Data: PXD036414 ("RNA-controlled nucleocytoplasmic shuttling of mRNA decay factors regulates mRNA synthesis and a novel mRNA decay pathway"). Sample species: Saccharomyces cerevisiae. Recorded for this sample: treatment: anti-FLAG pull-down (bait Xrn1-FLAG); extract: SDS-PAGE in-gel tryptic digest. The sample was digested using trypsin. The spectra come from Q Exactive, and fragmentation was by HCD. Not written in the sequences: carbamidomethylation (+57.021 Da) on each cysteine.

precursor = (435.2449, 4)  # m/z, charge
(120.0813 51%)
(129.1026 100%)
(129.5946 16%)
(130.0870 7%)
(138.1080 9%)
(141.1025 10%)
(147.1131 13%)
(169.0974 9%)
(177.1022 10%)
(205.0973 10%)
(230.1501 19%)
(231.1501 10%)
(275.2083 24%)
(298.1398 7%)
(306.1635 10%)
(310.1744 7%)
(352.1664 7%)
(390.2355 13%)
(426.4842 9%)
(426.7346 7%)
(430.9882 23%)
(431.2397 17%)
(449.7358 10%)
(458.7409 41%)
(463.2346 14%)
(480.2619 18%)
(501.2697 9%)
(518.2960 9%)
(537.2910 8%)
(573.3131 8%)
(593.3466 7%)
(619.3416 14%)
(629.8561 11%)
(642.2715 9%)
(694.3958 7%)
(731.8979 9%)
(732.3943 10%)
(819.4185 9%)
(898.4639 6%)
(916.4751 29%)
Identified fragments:
147.1131  y1 +K
275.2083  y2 +K
138.1080  y2^2
390.2355  y3 +D
518.2960  y4 +Q
619.3416  y5 +T
310.1744  y5^2
819.4185  y7 +AE
916.4751  y8 +P
458.7409  y8^2
306.1635  y8^3
573.3131  y10^2 +TK
629.8561  y11^2 +I
731.8979  y13^2 +GF
537.2910  y14^3 +F
480.2619  b4
593.3466  b5 +I
694.3958  b6 +T
129.1026  y1-H2O
130.0870  y1-NH3
129.5946  y2-NH3^2
501.2697  y4-NH3
898.4639  y8-H2O
449.7358  y8-H2O^2
463.2346  b4-NH3
430.9882  parent-NH3^4
141.1025  PA-CO internal
169.0974  PA internal
177.1022  FG-CO internal
205.0973  FG internal
230.1501  TK internal
298.1398  PAE internal
352.1664  FGF internal
642.2715  PAETQD internal
120.0813  imm. F
431.2397  parent-NH3^4 M+1
732.3943  y13^2 M+1
Best match: KFGFITKPAETQDKK
Reliability: almost certain, 99%
Alternative assignments: n/a
Monoisotopic mass: 1736.9461 Da
Explained intensity: 96%
Bond coverage: 12 of 14
Protein: 5'-3' exoribonuclease 1 (XRN1, P22147)
Protein positions: 826-840